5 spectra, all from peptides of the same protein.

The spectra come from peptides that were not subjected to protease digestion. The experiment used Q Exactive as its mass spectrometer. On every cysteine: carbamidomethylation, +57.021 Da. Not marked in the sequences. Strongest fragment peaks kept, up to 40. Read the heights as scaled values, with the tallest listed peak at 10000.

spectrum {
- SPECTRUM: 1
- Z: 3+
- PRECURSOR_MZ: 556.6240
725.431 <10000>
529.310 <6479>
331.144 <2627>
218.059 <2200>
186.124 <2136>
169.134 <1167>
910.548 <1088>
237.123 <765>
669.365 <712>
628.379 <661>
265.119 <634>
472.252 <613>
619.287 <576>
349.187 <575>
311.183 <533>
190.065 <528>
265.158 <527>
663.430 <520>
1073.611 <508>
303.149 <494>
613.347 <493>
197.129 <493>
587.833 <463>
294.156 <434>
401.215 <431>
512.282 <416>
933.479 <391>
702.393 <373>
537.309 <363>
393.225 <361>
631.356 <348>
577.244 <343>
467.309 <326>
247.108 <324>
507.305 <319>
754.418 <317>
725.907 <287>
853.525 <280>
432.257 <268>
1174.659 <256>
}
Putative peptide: CGLYTYGKPVPGRVT
Estimated probability: 0.99
Peak annotations: 169.13 is internal PV-28; 186.12 is internal GK; 190.07 is a2; 197.13 is internal PV; 218.06 is b2; 237.12 is internal YT-28; 247.11 is internal YT-18; 265.12 is internal YT; 265.16 is y5^2+; 303.15 is a3; 311.18 is internal PGR; 331.14 is b3; 349.19 is internal YGK; 432.26 is y4; 507.31 is internal PVPGR; 512.28 is y5-17; 529.31 is y5; 537.31 is y10^2+; 577.24 is b5-18; 587.83 is y11^2+; 628.38 is y6; 669.37 is y12^2+; 725.43 is y7; 725.91 is y13^2+; 754.42 is y14^2+; 853.53 is y8; 910.55 is y9; 1073.61 is y10; 1174.66 is y11

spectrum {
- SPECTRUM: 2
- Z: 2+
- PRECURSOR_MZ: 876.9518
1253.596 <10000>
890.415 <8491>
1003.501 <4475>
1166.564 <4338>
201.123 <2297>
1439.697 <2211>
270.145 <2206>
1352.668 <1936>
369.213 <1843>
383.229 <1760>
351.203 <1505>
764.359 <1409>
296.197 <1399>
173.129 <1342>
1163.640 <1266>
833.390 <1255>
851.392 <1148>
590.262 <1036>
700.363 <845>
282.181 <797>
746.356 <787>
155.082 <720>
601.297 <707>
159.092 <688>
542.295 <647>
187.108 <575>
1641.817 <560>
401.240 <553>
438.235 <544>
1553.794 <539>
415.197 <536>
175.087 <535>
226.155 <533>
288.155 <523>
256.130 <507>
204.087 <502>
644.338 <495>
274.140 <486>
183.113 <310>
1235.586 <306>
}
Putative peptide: ISLSVSYIGSRPASNMA
Estimated probability: 0.99
Peak annotations: 173.13 is a2; 183.11 is b2-18; 187.11 is internal SV; 201.12 is b2; 256.13 is internal PAS; 270.15 is internal SLS-18; 274.14 is internal SVS; 288.16 is internal SLS; 296.20 is b3-18; 383.23 is b4-18; 401.24 is b4; 590.26 is y6; 746.36 is y7; 833.39 is y8; 890.42 is y9; 1003.50 is y10; 1163.64 is b11; 1166.56 is y11; 1235.59 is y12-18; 1253.60 is y12; 1352.67 is y13; 1439.70 is y14

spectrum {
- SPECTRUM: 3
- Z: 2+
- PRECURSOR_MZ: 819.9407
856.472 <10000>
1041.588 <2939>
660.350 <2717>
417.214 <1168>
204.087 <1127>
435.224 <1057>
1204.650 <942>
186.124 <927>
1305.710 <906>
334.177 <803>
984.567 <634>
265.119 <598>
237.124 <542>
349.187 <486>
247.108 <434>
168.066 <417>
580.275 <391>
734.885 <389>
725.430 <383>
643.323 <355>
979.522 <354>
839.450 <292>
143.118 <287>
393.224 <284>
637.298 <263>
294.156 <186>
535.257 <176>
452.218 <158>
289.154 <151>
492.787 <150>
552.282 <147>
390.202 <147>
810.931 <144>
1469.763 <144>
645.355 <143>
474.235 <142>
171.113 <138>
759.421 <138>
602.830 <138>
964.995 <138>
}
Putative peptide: GLYTYGKPVPGRVTM
Estimated probability: 0.99
Peak annotations: 143.12 is a2; 171.11 is b2; 186.12 is internal GK; 237.12 is internal YT-28; 247.11 is internal YT-18; 265.12 is internal YT; 334.18 is b3; 349.19 is internal YGK; 417.21 is b4-18; 435.22 is b4; 492.79 is y9^2+; 580.28 is b5-18; 602.83 is y11^2+; 637.30 is b6-18; 643.32 is y6-17; 645.36 is b12^2+; 660.35 is y6; 734.89 is y13^2+; 759.42 is y7; 810.93 is precursor-18^2+; 839.45 is y8-17; 856.47 is y8; 979.52 is b9; 984.57 is y9; 1041.59 is y10; 1204.65 is y11; 1305.71 is y12

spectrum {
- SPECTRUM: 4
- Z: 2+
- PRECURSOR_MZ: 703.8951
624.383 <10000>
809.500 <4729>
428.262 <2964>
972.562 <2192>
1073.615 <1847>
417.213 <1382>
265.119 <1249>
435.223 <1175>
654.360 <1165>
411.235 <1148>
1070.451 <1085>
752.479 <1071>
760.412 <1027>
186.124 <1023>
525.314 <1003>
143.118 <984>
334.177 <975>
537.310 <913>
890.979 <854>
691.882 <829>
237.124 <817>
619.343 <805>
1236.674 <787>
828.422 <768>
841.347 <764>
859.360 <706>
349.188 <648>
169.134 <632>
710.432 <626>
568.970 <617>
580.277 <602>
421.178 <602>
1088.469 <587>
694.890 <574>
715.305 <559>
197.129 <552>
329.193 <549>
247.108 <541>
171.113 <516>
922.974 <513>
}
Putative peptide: GLYTYGKPVPGRV
Estimated probability: 0.99
Peak annotations: 143.12 is a2; 169.13 is internal PV-28; 171.11 is b2; 186.12 is internal GK; 197.13 is internal PV; 237.12 is internal YT-28; 247.11 is internal YT-18; 265.12 is internal YT; 334.18 is b3; 349.19 is internal YGK; 411.24 is y4-17; 417.21 is b4-18; 428.26 is y4; 435.22 is b4; 537.31 is y10^2+; 580.28 is b5-18; 624.38 is y6; 694.89 is precursor-18^2+; 752.48 is y7; 809.50 is y8; 972.56 is y9; 1073.62 is y10; 1236.67 is y11

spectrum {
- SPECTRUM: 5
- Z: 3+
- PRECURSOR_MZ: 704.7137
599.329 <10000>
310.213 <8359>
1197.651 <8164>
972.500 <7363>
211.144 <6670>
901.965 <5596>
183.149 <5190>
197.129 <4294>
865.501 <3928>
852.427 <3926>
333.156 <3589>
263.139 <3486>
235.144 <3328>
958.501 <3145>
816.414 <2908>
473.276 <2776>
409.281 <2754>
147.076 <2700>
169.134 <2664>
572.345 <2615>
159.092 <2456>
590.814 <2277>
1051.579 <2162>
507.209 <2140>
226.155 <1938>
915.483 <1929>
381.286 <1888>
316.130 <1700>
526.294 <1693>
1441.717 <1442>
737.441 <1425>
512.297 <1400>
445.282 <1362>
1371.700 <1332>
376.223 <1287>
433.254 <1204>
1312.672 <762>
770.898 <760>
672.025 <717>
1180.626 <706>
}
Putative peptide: VPLVYVEDPKGNRIAQWQ
Estimated probability: 0.99
Peak annotations: 147.08 is y1; 159.09 is imm W; 169.13 is a2; 183.15 is internal PL-28; 197.13 is b2; 211.14 is internal PL; 226.16 is internal PK; 235.14 is internal VY-28; 263.14 is internal VY; 310.21 is b3; 316.13 is y2-17; 333.16 is y2; 376.22 is internal LVY; 381.29 is a4; 409.28 is b4; 473.28 is internal PLVY; 507.21 is internal YVED; 572.35 is b5; 590.81 is b11-17^2+; 599.33 is b11^2+; 770.90 is y13^2+; 852.43 is y14^2+; 901.97 is y15^2+; 915.48 is b8; 958.50 is y16^2+; 972.50 is y8; 1180.63 is b11-17; 1197.65 is b11; 1312.67 is y11; 1441.72 is y12

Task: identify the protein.
Alpha-2-macroglobulin (A2M, Q7SIH1, Bos taurus).